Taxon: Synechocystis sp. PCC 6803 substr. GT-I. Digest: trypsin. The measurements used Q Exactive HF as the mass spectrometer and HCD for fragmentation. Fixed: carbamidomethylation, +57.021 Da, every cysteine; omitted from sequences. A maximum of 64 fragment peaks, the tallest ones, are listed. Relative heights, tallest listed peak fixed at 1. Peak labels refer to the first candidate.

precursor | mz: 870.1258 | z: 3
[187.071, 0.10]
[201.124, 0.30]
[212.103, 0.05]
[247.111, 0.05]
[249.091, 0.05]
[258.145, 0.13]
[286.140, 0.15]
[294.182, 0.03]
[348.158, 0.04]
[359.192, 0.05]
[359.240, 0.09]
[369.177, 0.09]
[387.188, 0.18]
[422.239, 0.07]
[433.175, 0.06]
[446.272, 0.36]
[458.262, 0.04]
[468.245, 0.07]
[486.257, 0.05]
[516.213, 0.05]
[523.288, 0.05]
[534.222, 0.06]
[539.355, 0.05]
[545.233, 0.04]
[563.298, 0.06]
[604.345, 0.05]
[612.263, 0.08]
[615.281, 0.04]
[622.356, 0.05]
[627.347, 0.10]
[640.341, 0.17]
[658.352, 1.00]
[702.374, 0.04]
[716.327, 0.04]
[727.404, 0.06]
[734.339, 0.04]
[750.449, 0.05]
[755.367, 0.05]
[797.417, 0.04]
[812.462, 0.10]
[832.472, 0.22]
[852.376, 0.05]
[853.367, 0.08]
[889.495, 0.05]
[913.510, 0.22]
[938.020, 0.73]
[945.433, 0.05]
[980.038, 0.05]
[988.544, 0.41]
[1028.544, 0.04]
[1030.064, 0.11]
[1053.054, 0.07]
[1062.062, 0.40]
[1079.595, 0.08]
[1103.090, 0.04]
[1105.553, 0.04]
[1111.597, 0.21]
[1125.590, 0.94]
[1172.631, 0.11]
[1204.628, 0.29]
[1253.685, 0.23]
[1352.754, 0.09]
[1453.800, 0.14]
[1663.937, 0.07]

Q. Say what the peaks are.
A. 187.071 (internal GE), 201.124 (b2+), 212.103 (internal PN), 247.111 (internal VM(ox)), 249.091 (internal M(ox)T), 258.145 (b3+), 286.140 (internal VGE), 348.158 (internal VM(ox)T), 359.192 (a4+), 359.240 (y3+), 369.177 (b4-H2O+), 387.188 (b4+), 422.239 (internal PNPI), 433.175 (internal GEVM(ox)), 458.262 (a5+), 468.245 (b5-H2O+), 486.257 (b5+), 523.288 (internal PNPIT), 539.355 (internal PITVK), 563.298 (y10++), 615.281 (b6-H2O+), 622.356 (internal PNPITV), 627.347 (y11++), 716.327 (b7-H2O+), 727.404 (y13++), 734.339 (b7+), 812.462 (y7+), 832.472 (y15++), 889.495 (y16++), 913.510 (y8+), 938.020 (y17++), 945.433 (b9+), 980.038 (y18-NH3++), 988.544 (y18++), 1028.544 (y9+), 1030.064 (y19-CH4SO++), 1053.054 (y19-H2O++), 1062.062 (y19++), 1079.595 (y20-CH4SO++), 1103.090 (y20-NH3++), 1111.597 (y20++), 1125.590 (y10+), 1172.631 (y22-CH4SO++), 1204.628 (y22++), 1253.685 (y11+), 1352.754 (y12+), 1453.800 (y13+), 1663.937 (y15+)

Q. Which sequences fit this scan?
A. TVGEVM(ox)TPNPITVKPDTPLQDAIR - 99%

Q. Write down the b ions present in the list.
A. b2, b3, b4, b5, b7 and b9.

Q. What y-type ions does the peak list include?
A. y3, y7, y8, y9, y10, y11, y12, y13, y15, y16, y17, y18, y19, y20 and y22.